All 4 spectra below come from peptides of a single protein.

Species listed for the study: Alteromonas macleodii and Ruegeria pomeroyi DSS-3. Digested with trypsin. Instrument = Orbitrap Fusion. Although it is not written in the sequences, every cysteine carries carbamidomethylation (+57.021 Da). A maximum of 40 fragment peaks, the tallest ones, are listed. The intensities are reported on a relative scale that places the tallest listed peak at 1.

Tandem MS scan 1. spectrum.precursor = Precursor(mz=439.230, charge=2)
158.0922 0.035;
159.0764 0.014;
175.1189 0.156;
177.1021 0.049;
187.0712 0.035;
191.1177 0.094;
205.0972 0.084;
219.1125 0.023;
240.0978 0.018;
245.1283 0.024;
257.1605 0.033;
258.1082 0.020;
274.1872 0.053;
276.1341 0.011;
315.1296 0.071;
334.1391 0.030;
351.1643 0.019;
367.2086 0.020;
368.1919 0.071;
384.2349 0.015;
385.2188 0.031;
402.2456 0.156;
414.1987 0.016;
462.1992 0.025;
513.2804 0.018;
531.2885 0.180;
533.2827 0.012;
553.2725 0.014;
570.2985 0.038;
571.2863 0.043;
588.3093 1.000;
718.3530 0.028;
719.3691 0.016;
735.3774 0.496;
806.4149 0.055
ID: AAFGEQVR
How sure: 99%
Fragment matches:
158.0922 0.035 (y1-NH3);
159.0764 0.014 (GE-CO internal);
175.1189 0.156 (y1);
177.1021 0.049 (FG-CO internal);
187.0712 0.035 (GE internal);
191.1177 0.094 (AF-CO internal);
205.0972 0.084 (FG internal);
219.1125 0.023 (AF internal);
240.0978 0.018 (EQ-H2O internal);
245.1283 0.024 (none);
257.1605 0.033 (y2-NH3);
258.1082 0.020 (EQ internal);
274.1872 0.053 (y2);
276.1341 0.011 (AFG internal);
315.1296 0.071 (GEQ internal);
334.1391 0.030 (FGE internal);
351.1643 0.019 (none);
367.2086 0.020 (none);
368.1919 0.071 (y6++);
384.2349 0.015 (y3-H2O);
385.2188 0.031 (y3-NH3);
402.2456 0.156 (y3);
414.1987 0.016 (GEQV internal);
462.1992 0.025 (FGEQ internal);
513.2804 0.018 (y4-H2O);
531.2885 0.180 (y4);
533.2827 0.012 (none);
553.2725 0.014 (none);
570.2985 0.038 (y5-H2O);
571.2863 0.043 (y5-NH3);
588.3093 1.000 (y5);
718.3530 0.028 (y6-NH3);
719.3691 0.016 (none);
735.3774 0.496 (y6);
806.4149 0.055 (y7)

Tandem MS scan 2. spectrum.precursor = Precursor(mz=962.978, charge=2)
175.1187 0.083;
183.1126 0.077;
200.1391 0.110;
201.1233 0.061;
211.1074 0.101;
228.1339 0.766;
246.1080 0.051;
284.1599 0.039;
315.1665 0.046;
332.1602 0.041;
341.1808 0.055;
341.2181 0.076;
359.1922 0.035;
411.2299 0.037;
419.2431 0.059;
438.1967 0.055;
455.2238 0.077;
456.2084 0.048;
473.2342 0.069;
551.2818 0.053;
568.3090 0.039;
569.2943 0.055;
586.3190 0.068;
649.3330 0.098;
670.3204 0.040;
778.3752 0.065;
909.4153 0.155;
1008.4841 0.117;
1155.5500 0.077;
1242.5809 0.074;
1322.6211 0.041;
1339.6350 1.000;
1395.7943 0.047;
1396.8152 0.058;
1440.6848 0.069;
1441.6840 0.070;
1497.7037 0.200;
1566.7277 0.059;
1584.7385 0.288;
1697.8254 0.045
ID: LNISGTPSFVMETEMLR
How sure: 99%
Fragment matches:
175.1187 0.083 (y1);
183.1126 0.077 (IS-H2O internal);
200.1391 0.110 (a2);
201.1233 0.061 (IS internal);
211.1074 0.101 (b2-NH3);
228.1339 0.766 (b2);
246.1080 0.051 (SGT internal);
284.1599 0.039 (none);
315.1665 0.046 (NIS internal);
332.1602 0.041 (PSF internal);
341.1808 0.055 (none);
341.2181 0.076 (b3);
359.1922 0.035 (ISGT internal);
411.2299 0.037 (none);
419.2431 0.059 (y3);
438.1967 0.055 (none);
455.2238 0.077 (none);
456.2084 0.048 (none);
473.2342 0.069 (none);
551.2818 0.053 (none);
568.3090 0.039 (b6-H2O);
569.2943 0.055 (b6-NH3);
586.3190 0.068 (b6);
649.3330 0.098 (y5);
670.3204 0.040 (y11++);
778.3752 0.065 (y6);
909.4153 0.155 (y7);
1008.4841 0.117 (y8);
1155.5500 0.077 (y9);
1242.5809 0.074 (y10);
1322.6211 0.041 (y11-NH3);
1339.6350 1.000 (y11);
1395.7943 0.047 (none);
1396.8152 0.058 (none);
1440.6848 0.069 (y12);
1441.6840 0.070 (y12 isotope);
1497.7037 0.200 (y13);
1566.7277 0.059 (y14-H2O);
1584.7385 0.288 (y14);
1697.8254 0.045 (y15)

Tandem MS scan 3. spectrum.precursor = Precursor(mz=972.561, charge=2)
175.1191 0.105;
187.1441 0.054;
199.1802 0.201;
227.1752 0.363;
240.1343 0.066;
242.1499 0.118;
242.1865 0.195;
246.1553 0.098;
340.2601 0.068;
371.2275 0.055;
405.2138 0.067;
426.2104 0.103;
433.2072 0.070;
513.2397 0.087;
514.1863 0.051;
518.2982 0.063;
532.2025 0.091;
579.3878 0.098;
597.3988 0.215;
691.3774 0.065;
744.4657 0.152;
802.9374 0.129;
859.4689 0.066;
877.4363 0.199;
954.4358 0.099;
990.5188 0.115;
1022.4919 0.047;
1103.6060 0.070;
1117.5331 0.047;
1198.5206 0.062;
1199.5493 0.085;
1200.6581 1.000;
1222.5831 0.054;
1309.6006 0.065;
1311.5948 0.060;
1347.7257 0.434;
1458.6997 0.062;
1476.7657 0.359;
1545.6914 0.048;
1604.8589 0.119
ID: LIIKEFPILGEASLASSR
How sure: 99%
Fragment matches:
175.1191 0.105 (y1);
187.1441 0.054 (none);
199.1802 0.201 (a2);
227.1752 0.363 (b2);
240.1343 0.066 (none);
242.1499 0.118 (none);
242.1865 0.195 (IK internal);
246.1553 0.098 (none);
340.2601 0.068 (b3);
371.2275 0.055 (IKE internal);
405.2138 0.067 (KEF internal);
426.2104 0.103 (none);
433.2072 0.070 (none);
513.2397 0.087 (none);
514.1863 0.051 (none);
518.2982 0.063 (IKEF internal);
532.2025 0.091 (none);
579.3878 0.098 (b5-H2O);
597.3988 0.215 (b5);
691.3774 0.065 (y7);
744.4657 0.152 (b6);
802.9374 0.129 (y15++);
859.4689 0.066 (y16++);
877.4363 0.199 (y9);
954.4358 0.099 (none);
990.5188 0.115 (y10);
1022.4919 0.047 (none);
1103.6060 0.070 (y11);
1117.5331 0.047 (none);
1198.5206 0.062 (none);
1199.5493 0.085 (none);
1200.6581 1.000 (y12);
1222.5831 0.054 (none);
1309.6006 0.065 (none);
1311.5948 0.060 (none);
1347.7257 0.434 (y13);
1458.6997 0.062 (none);
1476.7657 0.359 (y14);
1545.6914 0.048 (none);
1604.8589 0.119 (y15)

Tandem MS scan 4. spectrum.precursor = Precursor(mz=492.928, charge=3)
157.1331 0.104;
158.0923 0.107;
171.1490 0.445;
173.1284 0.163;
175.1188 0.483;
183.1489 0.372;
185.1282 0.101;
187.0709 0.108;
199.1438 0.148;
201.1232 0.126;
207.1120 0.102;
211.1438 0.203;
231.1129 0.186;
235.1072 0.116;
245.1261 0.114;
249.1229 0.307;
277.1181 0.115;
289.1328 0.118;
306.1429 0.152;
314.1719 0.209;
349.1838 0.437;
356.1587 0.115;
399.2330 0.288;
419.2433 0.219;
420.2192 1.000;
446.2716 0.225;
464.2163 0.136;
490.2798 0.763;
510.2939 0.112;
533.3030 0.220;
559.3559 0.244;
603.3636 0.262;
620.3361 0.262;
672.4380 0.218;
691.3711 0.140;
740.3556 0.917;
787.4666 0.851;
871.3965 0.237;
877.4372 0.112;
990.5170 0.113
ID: EFPILGEASLASSR
How sure: 99%
Fragment matches:
157.1331 0.104 (none);
158.0923 0.107 (y1-NH3);
171.1490 0.445 (none);
173.1284 0.163 (none);
175.1188 0.483 (y1);
183.1489 0.372 (none);
185.1282 0.101 (none);
187.0709 0.108 (none);
199.1438 0.148 (none);
201.1232 0.126 (none);
207.1120 0.102 (none);
211.1438 0.203 (none);
231.1129 0.186 (none);
235.1072 0.116 (none);
245.1261 0.114 (y2-NH3);
249.1229 0.307 (a2);
277.1181 0.115 (b2);
289.1328 0.118 (none);
306.1429 0.152 (none);
314.1719 0.209 (none);
349.1838 0.437 (y3);
356.1587 0.115 (b3-H2O);
399.2330 0.288 (none);
419.2433 0.219 (none);
420.2192 1.000 (y4);
446.2716 0.225 (none);
464.2163 0.136 (none);
490.2798 0.763 (none);
510.2939 0.112 (PILGE internal);
533.3030 0.220 (y5);
559.3559 0.244 (none);
603.3636 0.262 (none);
620.3361 0.262 (y6);
672.4380 0.218 (none);
691.3711 0.140 (y7);
740.3556 0.917 (none);
787.4666 0.851 (none);
871.3965 0.237 (none);
877.4372 0.112 (y9);
990.5170 0.113 (y10)
Further peaks fit a co-eluting peptide: RIEPEDMIALMR (3+, m/z 491.92): 399.23 (b3), 419.24 (y3), 490.28 (y4), 603.36 (y5), 740.36 (b6), 871.40 (b7)

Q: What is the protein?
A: 27 kDa outer membrane protein, putative (SPO2591, Q5LQA2, Ruegeria pomeroyi).

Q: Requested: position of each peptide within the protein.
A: AAFGEQVR (34-41), LIIKEFPILGEASLASSR (129-146), EFPILGEASLASSR (133-146), LNISGTPSFVMETEMLR (216-232).

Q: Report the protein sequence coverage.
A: 43 of 252 amino acid residues (17%).